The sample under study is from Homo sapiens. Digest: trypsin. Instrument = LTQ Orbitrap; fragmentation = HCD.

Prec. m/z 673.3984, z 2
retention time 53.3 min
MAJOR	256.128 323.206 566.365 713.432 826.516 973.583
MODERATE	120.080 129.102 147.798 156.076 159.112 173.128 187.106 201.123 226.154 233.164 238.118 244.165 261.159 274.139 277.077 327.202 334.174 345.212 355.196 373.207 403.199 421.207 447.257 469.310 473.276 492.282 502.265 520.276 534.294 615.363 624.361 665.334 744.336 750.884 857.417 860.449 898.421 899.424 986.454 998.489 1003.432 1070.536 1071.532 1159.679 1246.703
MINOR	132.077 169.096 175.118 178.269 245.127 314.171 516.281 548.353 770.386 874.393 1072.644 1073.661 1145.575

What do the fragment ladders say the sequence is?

For precursor m/z 673.3984 and charge 2+: neutral mass 1344.782 Da.

y-ion ladder, read starting at the C-terminus, from H2O plus a proton (19.018):
y2 244.165: +225.147 = possibly K + P (order not shown)
y4 469.310: +225.145 = possibly K + P (order not shown)
y5 566.365: +97.055 = P
y6 713.432: +147.067 = F
y7 826.516: +113.084 = L/I
y8 973.583: +147.067 = F
y9 1072.644: +99.061 = V
y10 1159.679: +87.035 = S
y11 1246.703: +87.024 = S
Between the last y ion and the whole peptide (MH+): 99.09 = V

b ions, from the N-terminus, starting at a proton (1.007):
b ion 187.106: +186.099 = possibly W, or S + V (order not shown)
b ion 274.139: +87.033 = S
b ion 373.207: +99.068 = V
b ion 520.276: +147.069 = F

What the steps support is VSSVFLFP[225.145][225.147]; they leave the rest open. Any L could be I.

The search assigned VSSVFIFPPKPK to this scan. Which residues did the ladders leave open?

225.145 Da is PK, whose residues add up to 225.148.
225.147 Da is PK, whose residues add up to 225.148.
Calculated mass 1344.781 Da; observed 1344.782 Da.

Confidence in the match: secure, 99%
Assigned peaks: 120.080 F immonium | 129.102 y1-H2O | 159.112 a2 | 169.096 b2-H2O | 187.106 b2 | 226.154 y2-H2O | 233.164 FI-CO internal | 244.165 y2 | 245.127 FP internal | 256.128 b3-H2O | 261.159 FI internal | 274.139 b3 | 323.206 PPK internal | 334.174 SVF internal | 345.212 a4 | 355.196 b4-H2O | 373.207 b4 | 421.207 SSVF internal | 447.257 SVFI internal | 469.310 y4 | 492.282 a5 | 502.265 b5-H2O | 520.276 b5 | 566.365 y5 | 713.432 y6 | 826.516 y7 | 973.583 y8 | 1072.644 y9 | 1159.679 y10 | 1246.703 y11